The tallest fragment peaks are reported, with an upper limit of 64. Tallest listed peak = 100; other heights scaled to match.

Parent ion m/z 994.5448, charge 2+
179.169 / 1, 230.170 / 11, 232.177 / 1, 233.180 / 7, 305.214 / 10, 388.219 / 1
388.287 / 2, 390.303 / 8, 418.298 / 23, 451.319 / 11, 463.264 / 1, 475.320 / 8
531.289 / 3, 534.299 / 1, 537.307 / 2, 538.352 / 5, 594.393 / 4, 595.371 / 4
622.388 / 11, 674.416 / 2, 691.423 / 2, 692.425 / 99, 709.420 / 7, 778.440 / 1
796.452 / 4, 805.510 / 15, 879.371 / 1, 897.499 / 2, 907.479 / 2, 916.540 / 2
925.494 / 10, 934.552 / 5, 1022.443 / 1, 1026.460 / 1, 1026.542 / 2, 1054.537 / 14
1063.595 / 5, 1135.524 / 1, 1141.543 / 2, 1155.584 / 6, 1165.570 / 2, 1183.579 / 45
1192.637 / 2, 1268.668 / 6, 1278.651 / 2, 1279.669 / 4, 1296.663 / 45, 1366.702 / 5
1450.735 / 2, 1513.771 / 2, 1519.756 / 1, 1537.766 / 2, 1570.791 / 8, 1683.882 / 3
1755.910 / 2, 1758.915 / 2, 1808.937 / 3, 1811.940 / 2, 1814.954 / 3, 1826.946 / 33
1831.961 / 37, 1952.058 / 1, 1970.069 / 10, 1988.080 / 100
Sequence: [TMTpro]-LGFSSEEELPGSK[TMTpro] (99%)
PTMs: a TMTpro tag on the N-terminus and a TMTpro tag on K13
Molecular formula: C76[13C]14H144N16[15N]4O29
Error: -0.4 ppm
Share of listed intensity explained: 78%
Bonds covered: 12 of 12
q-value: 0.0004
Protein: Alpha-2-macroglobulin-like protein 1 isoform X1 (LOC112540856, A0A9F5IQ02)
Protein's organism: Python bivittatus
Measured neutral mass: 1987.075 Da
Residues the ladder does not order: none
Matched peaks: 1988.080: precursor, 692.425: y4, 1296.663: b9, 1183.579: b8, 418.298: b1, 805.510: y5, 1054.537: b7, 451.319: y1, 622.388: b3, 305.214: cleaved tag, 925.494: b6, 475.320: b2, 390.303: a1, 1570.791: y12, 709.420: b4, 1155.584: a8, 1268.668: a9, 1063.595: y7, 1366.702: y10, 934.552: y6, 538.352: y2, 1279.669: y9, 594.393: a3, 796.452: b5, 595.371: y3, 1192.637: y8, 897.499: a6, 674.416: y4-H2O, 1537.766: b12, 1278.651: b9-H2O, 1450.735: b11, 1165.570: b8-H2O, 1026.542: a7, 916.540: y6-H2O, 907.479: b6-H2O, 1513.771: y11, 778.440: b5-H2O, 1519.756: b12-H2O

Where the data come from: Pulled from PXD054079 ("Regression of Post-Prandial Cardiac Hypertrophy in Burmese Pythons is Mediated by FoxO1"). Sample organism: Python bivittatus. Conditions of this sample: material: heart ventricle tissue; mixed: pooled feeding timepoints (TMT multiplex). Peptides were generated by digestion with trypsin. Spectrometer: Q Exactive HF-X. These are deconvoluted peaks, so an ion of higher charge, the precursor included, can appear at its 1+ m/z.